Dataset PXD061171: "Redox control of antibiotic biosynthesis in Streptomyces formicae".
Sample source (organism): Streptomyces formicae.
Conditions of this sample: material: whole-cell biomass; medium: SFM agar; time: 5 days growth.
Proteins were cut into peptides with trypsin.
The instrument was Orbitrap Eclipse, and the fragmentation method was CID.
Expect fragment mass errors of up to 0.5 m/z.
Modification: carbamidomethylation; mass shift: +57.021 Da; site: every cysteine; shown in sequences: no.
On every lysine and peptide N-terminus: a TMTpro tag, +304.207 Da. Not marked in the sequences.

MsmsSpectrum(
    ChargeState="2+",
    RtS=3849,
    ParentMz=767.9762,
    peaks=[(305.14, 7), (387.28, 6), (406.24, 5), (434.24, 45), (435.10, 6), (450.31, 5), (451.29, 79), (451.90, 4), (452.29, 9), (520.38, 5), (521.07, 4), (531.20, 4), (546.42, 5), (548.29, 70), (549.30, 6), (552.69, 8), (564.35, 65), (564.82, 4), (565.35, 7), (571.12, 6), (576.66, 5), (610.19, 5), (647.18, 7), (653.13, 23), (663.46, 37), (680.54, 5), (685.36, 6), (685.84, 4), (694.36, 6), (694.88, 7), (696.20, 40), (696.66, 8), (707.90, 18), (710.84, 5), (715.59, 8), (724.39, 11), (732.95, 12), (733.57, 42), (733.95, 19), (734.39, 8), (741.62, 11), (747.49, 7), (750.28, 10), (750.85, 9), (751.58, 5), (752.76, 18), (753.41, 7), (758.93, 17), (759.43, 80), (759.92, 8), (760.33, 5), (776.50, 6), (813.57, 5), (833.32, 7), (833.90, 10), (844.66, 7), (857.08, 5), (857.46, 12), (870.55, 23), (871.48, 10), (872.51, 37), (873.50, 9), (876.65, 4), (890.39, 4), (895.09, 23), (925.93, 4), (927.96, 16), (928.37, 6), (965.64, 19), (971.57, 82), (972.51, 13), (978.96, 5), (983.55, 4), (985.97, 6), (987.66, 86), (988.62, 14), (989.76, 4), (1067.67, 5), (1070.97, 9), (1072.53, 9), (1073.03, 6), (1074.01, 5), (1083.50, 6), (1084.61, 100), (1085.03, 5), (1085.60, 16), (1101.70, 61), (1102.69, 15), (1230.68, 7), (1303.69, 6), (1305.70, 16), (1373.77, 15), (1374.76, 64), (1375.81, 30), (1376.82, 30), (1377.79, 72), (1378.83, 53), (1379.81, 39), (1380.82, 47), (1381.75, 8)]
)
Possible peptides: {"ENPNLVIK": "confident, 99%"}
PTMs: only the fixed ones
Molecular formula: C57[13C]14H121N13[15N]4O19
Calculated monoisotopic mass: 1533.9376 Da
Share of listed intensity explained: 42%
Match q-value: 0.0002
Protein: Large ribosomal subunit protein uL10 (rplJ, A0A291QDV6)
Organism: Streptomyces formicae
Measured neutral mass: 1533.938 Da
Fragment matches:
406.24	a1
434.24	b1
435.10	b1 M+1
451.29	y1
520.38	a2
531.20	b2-NH3
546.42	y2-H2O
548.29	b2
549.30	b2 M+1
564.35	y2
663.46	y3
758.93	prec-H2O++
776.50	y4
872.51	b5
873.50	b5 M+1
971.57	b6
972.51	b6 M+1
987.66	y6
988.62	y6 M+1
1067.67	b7-NH3
1084.61	b7
1101.70	y7
1102.69	y7 M+1